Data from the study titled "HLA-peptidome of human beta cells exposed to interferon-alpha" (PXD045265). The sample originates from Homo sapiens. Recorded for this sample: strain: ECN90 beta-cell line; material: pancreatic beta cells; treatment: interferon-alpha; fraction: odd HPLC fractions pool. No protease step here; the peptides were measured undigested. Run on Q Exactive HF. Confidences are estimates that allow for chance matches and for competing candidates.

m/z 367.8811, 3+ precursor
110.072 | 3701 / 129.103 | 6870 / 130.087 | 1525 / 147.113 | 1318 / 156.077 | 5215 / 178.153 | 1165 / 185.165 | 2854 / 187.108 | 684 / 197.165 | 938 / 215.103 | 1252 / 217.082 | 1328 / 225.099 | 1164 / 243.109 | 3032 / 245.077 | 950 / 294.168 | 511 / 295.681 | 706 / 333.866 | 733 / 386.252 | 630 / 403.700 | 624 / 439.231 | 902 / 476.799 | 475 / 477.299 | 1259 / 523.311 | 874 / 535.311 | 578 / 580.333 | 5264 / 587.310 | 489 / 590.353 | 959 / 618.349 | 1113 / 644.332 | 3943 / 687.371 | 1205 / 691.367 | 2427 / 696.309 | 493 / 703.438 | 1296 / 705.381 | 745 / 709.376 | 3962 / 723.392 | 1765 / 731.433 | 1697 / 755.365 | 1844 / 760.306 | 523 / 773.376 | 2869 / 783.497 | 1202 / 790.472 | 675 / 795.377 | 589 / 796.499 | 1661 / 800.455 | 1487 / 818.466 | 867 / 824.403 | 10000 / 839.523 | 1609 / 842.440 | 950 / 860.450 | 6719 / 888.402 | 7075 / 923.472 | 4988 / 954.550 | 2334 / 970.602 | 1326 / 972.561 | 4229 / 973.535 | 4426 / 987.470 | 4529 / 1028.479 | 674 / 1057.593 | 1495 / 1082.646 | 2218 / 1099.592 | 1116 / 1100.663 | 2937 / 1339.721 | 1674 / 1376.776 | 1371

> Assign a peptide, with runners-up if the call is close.
KLHRQPVSH, high

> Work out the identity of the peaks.
y1 at 156.077 | y2 at 243.109 | y4 at 439.231 | y6 at 723.392 | y7 at 860.450 | y8 at 973.535 | y2-H2O at 225.099 | y6-H2O at 705.381 | y7-H2O at 842.440 | LHRQ internal at 535.311 | imm(H) at 110.072

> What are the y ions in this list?
y1, y2, y4, y6, y7 and y8.

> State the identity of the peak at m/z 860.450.
That's y7 at m/z 860.450, in other words the last 7 residues (HRQPVSH), charge 1+.

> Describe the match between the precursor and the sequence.
The calculated m/z is 367.8807, so the error is +1.1 ppm.